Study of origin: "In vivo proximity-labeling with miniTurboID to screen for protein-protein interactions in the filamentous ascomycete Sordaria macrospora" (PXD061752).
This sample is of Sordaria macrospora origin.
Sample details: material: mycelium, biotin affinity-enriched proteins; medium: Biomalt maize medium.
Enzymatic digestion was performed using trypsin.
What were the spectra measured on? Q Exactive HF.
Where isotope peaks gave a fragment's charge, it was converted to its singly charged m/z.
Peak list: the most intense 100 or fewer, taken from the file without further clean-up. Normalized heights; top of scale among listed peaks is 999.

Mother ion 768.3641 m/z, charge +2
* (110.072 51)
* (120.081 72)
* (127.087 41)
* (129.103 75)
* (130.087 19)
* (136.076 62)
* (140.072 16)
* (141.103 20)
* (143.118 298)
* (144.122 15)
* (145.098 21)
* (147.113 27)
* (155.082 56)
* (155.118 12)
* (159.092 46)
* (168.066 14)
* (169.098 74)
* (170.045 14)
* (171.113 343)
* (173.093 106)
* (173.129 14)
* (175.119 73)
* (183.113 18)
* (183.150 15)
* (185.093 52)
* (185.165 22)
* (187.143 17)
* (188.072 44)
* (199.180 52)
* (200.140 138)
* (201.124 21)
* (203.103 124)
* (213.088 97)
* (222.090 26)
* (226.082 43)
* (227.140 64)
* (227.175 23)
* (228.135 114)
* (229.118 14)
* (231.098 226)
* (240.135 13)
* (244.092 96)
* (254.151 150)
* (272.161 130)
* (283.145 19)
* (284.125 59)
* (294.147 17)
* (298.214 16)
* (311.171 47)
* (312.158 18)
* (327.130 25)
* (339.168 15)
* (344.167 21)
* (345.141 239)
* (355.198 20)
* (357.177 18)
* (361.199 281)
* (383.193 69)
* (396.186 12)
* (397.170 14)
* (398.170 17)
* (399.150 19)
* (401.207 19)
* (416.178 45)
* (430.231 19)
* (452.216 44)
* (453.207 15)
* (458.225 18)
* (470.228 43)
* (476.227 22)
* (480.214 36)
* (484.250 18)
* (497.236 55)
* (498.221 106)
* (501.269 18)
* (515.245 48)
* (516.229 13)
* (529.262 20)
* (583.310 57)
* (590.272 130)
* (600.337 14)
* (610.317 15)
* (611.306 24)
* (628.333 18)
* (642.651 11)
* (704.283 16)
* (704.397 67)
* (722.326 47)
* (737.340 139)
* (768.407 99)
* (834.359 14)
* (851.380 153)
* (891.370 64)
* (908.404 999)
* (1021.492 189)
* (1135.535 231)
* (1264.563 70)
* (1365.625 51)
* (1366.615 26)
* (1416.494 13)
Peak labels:
immonium F: 120.081
a(2)+: 143.118
a(2)+ iso1: 144.122
internal AT-CO: 145.098
internal AT-H2O: 155.082
immonium W: 159.092
b(2)+: 171.113
internal AT: 173.093
internal NI-CO: 200.140
internal TE-CO: 203.103
internal TE-H2O: 213.088
internal EN-H2O: 226.082
internal NI: 228.135
internal TE: 231.098
internal EN: 244.092
b(3)-H2O+: 254.151
b(3)+: 272.161
internal TEN-H2O: 327.130
internal ENI-H2O: 339.168
internal TEN: 345.141
internal ENI: 357.177
y(2)+: 361.199
b(4)-H2O+: 383.193
b(4)+: 401.207
internal ATEN: 416.178
internal TENI: 458.225
y(3)+: 476.227
b(5)-H2O+: 497.236
b(5)-NH3+: 498.221
b(5)+: 515.245
y(4)+: 590.272
a(6)+: 600.337
b(6)-H2O+: 610.317
b(6)-NH3+: 611.306
b(6)+: 628.333
y(5)+: 737.340
y(6)-NH3+: 834.359
y(6)+: 851.380
y(7)-NH3+: 891.370
y(7)+: 908.404
y(8)+: 1021.492
y(9)+: 1135.535
y(10)+: 1264.563
y(11)+: 1365.625
Candidates, best first:
#1 VATENIGNFNDRW	0.99
Mods: none; Elemental formula: C67H98N20O22; Monoisotopic mass: 1534.7165 Da; Intensity explained: 75%; Bonds covered: 10 of 12; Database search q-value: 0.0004; Protein match: Importin N-terminal domain-containing protein (SMACR_04697, A0A8S8ZN91); Location: 1003-1015